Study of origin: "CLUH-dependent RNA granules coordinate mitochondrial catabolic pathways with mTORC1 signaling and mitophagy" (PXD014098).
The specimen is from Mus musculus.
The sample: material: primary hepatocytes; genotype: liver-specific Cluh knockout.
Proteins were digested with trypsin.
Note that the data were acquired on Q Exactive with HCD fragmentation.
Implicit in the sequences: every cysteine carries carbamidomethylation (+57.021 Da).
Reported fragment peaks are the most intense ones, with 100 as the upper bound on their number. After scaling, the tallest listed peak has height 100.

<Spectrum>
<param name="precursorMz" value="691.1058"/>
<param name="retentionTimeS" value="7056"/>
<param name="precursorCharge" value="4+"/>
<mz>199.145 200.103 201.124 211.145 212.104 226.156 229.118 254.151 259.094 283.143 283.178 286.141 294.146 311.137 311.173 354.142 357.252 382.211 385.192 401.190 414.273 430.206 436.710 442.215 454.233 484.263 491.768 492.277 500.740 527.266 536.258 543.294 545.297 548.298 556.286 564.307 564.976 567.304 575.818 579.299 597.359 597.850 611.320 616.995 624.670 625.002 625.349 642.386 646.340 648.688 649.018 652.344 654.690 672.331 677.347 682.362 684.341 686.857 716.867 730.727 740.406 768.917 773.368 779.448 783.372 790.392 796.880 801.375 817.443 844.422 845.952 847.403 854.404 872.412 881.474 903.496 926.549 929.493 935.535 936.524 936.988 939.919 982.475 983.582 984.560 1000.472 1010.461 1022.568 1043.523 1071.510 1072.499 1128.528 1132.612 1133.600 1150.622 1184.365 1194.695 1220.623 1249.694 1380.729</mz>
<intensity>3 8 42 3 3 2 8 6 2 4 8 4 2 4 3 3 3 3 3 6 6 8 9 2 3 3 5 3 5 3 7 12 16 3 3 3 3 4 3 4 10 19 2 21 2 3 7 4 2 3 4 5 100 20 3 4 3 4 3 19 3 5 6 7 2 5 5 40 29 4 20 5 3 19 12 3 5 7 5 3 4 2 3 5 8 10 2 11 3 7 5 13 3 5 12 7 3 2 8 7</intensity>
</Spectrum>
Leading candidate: RTGDLEEAQAGPGVMVQSGVHVEGPLK
How sure: very strong
Not ruled out: none found
Modified residues: none
Formula: C117H193N35O40S
Monoisotopic mass: 2760.3865 Da
Precursor mass error: +2.8 ppm
Matched intensity: 57%
Bonds covered: 19 of 26
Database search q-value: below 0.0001
Source protein: ATP-binding cassette sub-family D member 1 (Abcd1, P48410)
Protein positions: 436-462
Neutral mass: 2760.394 Da
Fragment matches:
357.252: y3
414.273: y4
642.386: y6
779.448: y7
935.535: y9
1022.568: y10
1150.622: y11
575.818: y11^2
1249.694: y12
625.349: y12^2
1380.729: y13
740.406: y14^2
768.917: y15^2
817.443: y16^2
545.297: y16^3
845.952: y17^2
564.307: y17^3
881.474: y18^2
430.206: b4
543.294: b5
672.331: b6
801.375: b7
401.190: b7^2
872.412: b8
436.710: b8^2
1000.472: b9
500.740: b9^2
1071.510: b10
536.258: b10^2
1128.528: b11
1132.612: y11-H2O
1133.600: y11-NH3
567.304: y11-NH3^2
682.362: y13-NH3^2
936.988: y19-NH3^2
854.404: b8-H2O
982.475: b9-H2O
844.422: a8
686.857: prec-NH3^4
200.103: int AQ
201.124: int DL-CO
211.145: int PL
212.104: int GPG
229.118: int DL
254.151: int PGV
259.094: int EE
283.143: int AGPG
286.141: int GDL
311.173: int GPGV
385.192: int PGVM
484.263: int PGVMV